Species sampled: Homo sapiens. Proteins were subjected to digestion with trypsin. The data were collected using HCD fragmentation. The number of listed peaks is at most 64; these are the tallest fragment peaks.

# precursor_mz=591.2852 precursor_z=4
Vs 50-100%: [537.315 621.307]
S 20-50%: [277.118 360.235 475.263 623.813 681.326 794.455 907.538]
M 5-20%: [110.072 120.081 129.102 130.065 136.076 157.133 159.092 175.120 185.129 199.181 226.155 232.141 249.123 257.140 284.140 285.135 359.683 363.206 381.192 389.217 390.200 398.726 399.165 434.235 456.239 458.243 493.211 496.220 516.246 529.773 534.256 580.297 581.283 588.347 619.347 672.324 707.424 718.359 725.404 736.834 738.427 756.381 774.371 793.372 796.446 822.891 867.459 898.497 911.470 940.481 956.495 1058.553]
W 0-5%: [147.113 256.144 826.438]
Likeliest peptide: KPTMYPPWDSTFDAHIN(deam)KGR
Assignment confidence: almost certain, 99%
PTMs: deamidation on N17; Calculated monoisotopic mass: 2361.1212 Da; Precursor mass error: -4.0 ppm; Explained intensity: 61%; Organism: Homo sapiens; Neutral mass: 2361.112 Da; Order taken from the database: K1-P2, T3-M4
Fragment annotation: 175.120 is y1, 232.141 is y2, 360.235 is y3, 475.263 is y4, 159.092 is y4+++, 588.347 is y5, 725.404 is y6, 363.206 is y6++, 796.446 is y7, 398.726 is y7++, 911.470 is y8, 456.239 is y8++, 529.773 is y9++, 580.297 is y10++, 623.813 is y11++, 681.326 is y12++, 774.371 is y13++, 822.891 is y14++, 581.283 is y15+++, 226.155 is b2, 458.243 is b4, 621.307 is b5, 718.359 is b6, 359.683 is b6++, 672.324 is y12-H2O++, 249.123 is int(TF), 256.144 is int(PW-CO), 284.140 is int(PW), 381.192 is int(PPW), 399.165 is int(PWD), 493.211 is int(PTMY), 496.220 is int(PPWD), 110.072 is immonium H, 120.081 is immonium F, 136.076 is immonium Y